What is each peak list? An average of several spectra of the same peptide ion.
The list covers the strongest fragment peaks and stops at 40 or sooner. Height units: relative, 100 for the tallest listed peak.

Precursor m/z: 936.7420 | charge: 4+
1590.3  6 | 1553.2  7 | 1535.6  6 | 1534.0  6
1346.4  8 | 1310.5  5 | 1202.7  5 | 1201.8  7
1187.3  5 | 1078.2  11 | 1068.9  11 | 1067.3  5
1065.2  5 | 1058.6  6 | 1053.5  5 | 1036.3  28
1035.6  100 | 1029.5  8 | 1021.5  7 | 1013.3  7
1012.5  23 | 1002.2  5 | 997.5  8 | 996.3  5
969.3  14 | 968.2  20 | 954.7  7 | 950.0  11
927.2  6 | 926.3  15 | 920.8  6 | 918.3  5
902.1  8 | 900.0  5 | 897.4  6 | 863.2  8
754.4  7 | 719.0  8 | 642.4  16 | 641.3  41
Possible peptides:
1) SLEGGAGEGPLPPGGSGLGPGPGAGKPPSALAGGGQLPVAGAAR, probability 0.90
Calculated monoisotopic mass: 3742.9391 Da; Cleavages seen: 7 of 43; From protein: Protein bassoon (Bsn, O88778); Order not shown by the fragments: S1-L11, P12-P20, G21-G23, A24-K26, P27-A32, G33-Q36, P38-R44
Fragment matches:
641.3 y7
642.4 y7 isotope
754.4 y8
926.3 y33+++
950.0 b23++
968.2 b11
969.3 b11 isotope
1029.5 y24++
1035.6 y12-H2O
1036.3 y12-NH3
1053.5 y12
1078.2 b26++
1346.4 b32++

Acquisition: This sample is of Rattus norvegicus origin. Fragmentation: CID. Expect fragment mass errors of up to 0.5 m/z.